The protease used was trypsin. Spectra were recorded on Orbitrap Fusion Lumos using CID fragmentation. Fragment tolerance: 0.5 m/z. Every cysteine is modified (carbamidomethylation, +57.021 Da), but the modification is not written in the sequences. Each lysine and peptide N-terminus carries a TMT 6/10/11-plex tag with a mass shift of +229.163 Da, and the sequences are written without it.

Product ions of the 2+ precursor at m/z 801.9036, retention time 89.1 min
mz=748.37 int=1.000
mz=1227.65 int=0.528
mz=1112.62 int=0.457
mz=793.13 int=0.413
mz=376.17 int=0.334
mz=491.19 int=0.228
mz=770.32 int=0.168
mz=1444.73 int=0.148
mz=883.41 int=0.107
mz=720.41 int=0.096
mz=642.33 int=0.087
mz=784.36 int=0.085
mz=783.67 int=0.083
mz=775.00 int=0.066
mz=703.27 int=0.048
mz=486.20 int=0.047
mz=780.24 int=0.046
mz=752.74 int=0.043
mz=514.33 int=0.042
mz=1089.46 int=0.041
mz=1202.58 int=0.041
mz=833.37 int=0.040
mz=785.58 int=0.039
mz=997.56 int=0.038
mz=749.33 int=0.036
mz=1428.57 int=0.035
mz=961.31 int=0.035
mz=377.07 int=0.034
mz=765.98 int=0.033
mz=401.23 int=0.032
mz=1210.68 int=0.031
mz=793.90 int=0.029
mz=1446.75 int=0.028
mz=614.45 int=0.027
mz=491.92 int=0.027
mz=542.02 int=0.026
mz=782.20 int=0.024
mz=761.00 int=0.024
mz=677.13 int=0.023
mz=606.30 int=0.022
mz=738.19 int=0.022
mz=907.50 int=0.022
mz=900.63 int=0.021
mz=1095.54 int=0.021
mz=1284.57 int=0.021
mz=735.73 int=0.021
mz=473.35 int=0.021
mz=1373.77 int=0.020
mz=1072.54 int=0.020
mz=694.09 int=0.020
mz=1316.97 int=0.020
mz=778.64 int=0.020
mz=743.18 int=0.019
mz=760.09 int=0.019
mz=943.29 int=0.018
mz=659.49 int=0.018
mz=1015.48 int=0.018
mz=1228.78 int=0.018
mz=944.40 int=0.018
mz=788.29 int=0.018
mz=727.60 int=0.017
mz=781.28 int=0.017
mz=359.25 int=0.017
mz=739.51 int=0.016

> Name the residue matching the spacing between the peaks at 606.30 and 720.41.
Gap 114.11: asparagine (N), residue mass 114.04.

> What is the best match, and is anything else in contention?
GNIQQINDDGSGR - 99%

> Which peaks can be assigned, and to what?
- y4, 376.17
- y5, 491.19
- y6, 606.30
- y7, 720.41
- y8, 833.37
- y10, 1089.46
- y11, 1202.58
- b2, 401.23
- b3, 514.33
- b4, 642.33
- b5, 770.32
- b6, 883.41
- b7, 997.56
- b8, 1112.62
- b9, 1227.65
- b10, 1284.57
- b12, 1428.57
- y7-NH3, 703.27
- y10-NH3, 1072.54
- b8-NH3, 1095.54
- b9-NH3, 1210.68
- a4, 614.45
- parent-H2O++, 793.13
- y4 13C, 377.07
- b9 13C, 1228.78